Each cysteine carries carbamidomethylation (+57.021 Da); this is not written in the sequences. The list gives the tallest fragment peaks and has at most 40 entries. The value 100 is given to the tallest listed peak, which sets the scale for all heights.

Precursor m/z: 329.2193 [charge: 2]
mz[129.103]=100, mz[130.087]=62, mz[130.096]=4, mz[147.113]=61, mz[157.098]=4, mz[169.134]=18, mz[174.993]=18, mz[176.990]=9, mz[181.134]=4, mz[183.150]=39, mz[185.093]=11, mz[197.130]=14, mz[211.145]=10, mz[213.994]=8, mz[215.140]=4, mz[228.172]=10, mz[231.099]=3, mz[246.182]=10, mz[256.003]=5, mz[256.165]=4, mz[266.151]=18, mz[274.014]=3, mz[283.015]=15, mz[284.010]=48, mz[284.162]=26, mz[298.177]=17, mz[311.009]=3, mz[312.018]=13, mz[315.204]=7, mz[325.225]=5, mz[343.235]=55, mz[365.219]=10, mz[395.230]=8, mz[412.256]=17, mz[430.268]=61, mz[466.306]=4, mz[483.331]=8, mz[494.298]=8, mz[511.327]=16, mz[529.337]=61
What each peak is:
129.103: y1-H2O
130.087: y1-NH3
147.113: y1
430.268: y4
529.337: y5
343.235: y3
284.162: int VSP
169.134: int PV-CO
266.151: int VSP-H2O
298.177: b3-NH3
412.256: b4
511.327: b5
197.130: int PV
185.093: int SP
246.182: y2
211.145: b2-NH3
228.172: b2
395.230: b4-NH3
483.331: a5
494.298: b5-NH3
315.204: b3
325.225: y3-H2O
157.098: int SP-CO
256.165: b5++
Shortlist:
* KVSPVK (confident, 98%)
PTMs: none
Elemental formula: C30H56N8O8
Error: +2.9 ppm
Share of listed intensity explained: 77%
Neutral mass: 656.424 Da
Residues whose order the peaks leave open: none

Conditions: Sample species: Homo sapiens. Proteins were proteolysed with trypsin. Tandem mass spectra were obtained by HCD.